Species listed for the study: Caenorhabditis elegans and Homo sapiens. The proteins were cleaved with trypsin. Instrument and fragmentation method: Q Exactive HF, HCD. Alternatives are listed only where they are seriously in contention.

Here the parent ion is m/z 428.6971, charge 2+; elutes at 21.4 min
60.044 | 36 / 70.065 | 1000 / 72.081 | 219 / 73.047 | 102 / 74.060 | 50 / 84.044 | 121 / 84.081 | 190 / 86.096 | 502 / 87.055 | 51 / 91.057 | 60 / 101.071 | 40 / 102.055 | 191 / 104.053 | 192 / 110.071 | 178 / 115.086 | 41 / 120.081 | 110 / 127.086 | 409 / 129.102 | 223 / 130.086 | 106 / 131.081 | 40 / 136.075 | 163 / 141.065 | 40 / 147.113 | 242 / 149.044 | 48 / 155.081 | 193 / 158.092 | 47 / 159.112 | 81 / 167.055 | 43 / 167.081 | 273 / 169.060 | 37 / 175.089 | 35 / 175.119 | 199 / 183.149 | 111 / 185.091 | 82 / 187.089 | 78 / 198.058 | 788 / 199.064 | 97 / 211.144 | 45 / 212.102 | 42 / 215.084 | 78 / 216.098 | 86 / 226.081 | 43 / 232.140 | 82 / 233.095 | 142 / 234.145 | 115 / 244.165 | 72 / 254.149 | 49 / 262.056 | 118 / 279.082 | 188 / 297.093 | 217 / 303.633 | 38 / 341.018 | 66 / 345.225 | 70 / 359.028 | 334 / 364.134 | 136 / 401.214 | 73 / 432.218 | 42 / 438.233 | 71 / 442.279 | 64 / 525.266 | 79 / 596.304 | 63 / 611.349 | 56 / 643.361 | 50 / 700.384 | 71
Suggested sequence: EMASGFSK
Assignment confidence: strong, 90%
Other candidates: none close
Elemental formula: C36H57N9O13S
Monoisotopic mass: 855.3797 Da
Precursor error: -0.0 ppm
Explained intensity: 21%
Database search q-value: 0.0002
Source protein: Membrane-bound acylglycerophosphatidylinositol O-acyltransferase MBOAT7 (MBOAT7, Q96N66)
Protein positions: 129-136
Observed mass: 855.380 Da
Residues whose order the peaks leave open: E1-M2, G5-F6
Fragment annotation: imm(S) 60.04, imm(E-H2O) 84.04, imm(K-NH3) 84.08, a1 102.06, imm(M) 104.05, imm(F) 120.08, y1-H2O 129.10, y1-NH3 130.09, y1 147.11, a2 233.10, y2 234.15, y4 438.23, y5 525.27, y6 596.30